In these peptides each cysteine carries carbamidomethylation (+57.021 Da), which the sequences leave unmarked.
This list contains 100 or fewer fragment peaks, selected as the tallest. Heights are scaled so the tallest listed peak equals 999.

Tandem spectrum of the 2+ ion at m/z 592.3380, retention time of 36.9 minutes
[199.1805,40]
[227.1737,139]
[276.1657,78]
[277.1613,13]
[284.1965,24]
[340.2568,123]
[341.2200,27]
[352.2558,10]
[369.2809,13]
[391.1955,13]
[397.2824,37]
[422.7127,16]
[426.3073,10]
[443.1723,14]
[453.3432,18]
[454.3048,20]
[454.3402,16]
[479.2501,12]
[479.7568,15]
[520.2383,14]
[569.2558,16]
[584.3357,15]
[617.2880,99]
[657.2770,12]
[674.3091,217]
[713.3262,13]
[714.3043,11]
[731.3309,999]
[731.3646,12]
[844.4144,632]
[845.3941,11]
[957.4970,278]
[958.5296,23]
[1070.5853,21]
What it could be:
#1 LLILGGPEDTR (99%)
Mods: none | Formula: C52H90N14O17 | Theoretical neutral mass: 1182.6608 Da | Precursor error: +0.5 ppm | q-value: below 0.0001 | From protein: ADP-heptose--LPS heptosyltransferase (CCNA_00390, A0A0H3C4G4) | Residues: 198-208 | Measured neutral mass: 1182.661 Da
Ions assigned: 199.1805 a_2; 227.1737 b_2; 276.1657 y_2; 284.1965 ILG internal; 340.2568 b_3; 341.2200 ILGG internal; 391.1955 y_3; 397.2824 LILG internal; 422.7127 y_8^2+; 453.3432 b_4; 479.2501 y_9^2+; 520.2383 y_4; 617.2880 y_5; 657.2770 y_6-NH3; 674.3091 y_6; 713.3262 y_7-H2O; 714.3043 y_7-NH3; 731.3309 y_7; 844.4144 y_8; 957.4970 y_9; 1070.5853 y_10

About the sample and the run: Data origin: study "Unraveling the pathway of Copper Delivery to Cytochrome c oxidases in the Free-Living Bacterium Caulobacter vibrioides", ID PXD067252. Taxonomy: Caulobacter vibrioides NA1000. Conditions of this sample: strain: NA1000; material: whole cells. Protease: trypsin. Data acquired on timsTOF Pro.